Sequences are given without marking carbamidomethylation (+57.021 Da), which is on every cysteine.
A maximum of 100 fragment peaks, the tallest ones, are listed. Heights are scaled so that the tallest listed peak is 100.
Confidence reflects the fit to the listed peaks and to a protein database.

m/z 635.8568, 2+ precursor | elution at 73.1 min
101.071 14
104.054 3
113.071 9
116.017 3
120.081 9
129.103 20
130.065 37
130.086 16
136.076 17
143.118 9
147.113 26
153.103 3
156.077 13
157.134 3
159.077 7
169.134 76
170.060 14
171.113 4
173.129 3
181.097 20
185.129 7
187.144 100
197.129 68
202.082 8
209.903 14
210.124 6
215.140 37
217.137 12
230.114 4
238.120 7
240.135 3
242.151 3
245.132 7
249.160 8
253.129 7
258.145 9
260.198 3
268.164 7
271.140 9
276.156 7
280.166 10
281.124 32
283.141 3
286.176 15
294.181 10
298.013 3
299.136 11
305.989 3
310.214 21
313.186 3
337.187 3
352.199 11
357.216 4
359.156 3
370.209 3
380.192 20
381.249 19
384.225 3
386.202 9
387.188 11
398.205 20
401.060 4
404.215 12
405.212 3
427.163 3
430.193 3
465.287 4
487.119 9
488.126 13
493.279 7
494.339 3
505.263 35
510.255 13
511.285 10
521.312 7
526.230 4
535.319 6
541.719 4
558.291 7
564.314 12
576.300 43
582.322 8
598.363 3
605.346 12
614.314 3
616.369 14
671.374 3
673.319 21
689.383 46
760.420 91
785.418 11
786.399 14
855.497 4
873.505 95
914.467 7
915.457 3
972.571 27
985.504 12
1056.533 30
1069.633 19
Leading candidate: [Carbamyl]-GTPVIAIATQEK - weak
Observed mass: 1269.699 Da
Labelled peaks:
y8: 873.505
y7: 760.420
internal PV-CO: 169.134
internal PV: 197.129
y6: 689.383
y5: 576.300
y4: 505.263
b3-H2O: 281.124
y9: 972.571
y1: 147.113
internal PVI: 310.214
b4-H2O: 380.192
y1-H2O: 129.103
b4: 398.205
internal PVIA: 381.249
y10: 1069.633
y1-NH3: 130.086
internal IAT: 286.176
imm(Q): 101.071
b6-H2O: 564.314
y3: 404.215
b3: 299.136
y3-NH3: 387.188
b5: 511.285
y3-H2O: 386.202
a3: 271.140
y2-H2O: 258.145
b2: 202.082
b6: 582.322
y5-H2O: 558.291
y2: 276.156
b5-H2O: 493.279
internal IAT-H2O: 268.164
internal IA: 185.129
y10^2: 535.319
internal TQ: 230.114
y8-H2O: 855.497
internal AIAT: 357.216
internal IA-CO: 157.134
y6-H2O: 671.374
internal ATQE: 430.193
internal TQE: 359.156
a4: 370.209

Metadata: This one is from Clostridioides difficile 630. Sample conditions: strain: 630; material: spores; extract: total spore proteins, urea 8 M. Enzymatic digestion was performed using trypsin. Instrument and fragmentation method: Q Exactive HF, HCD.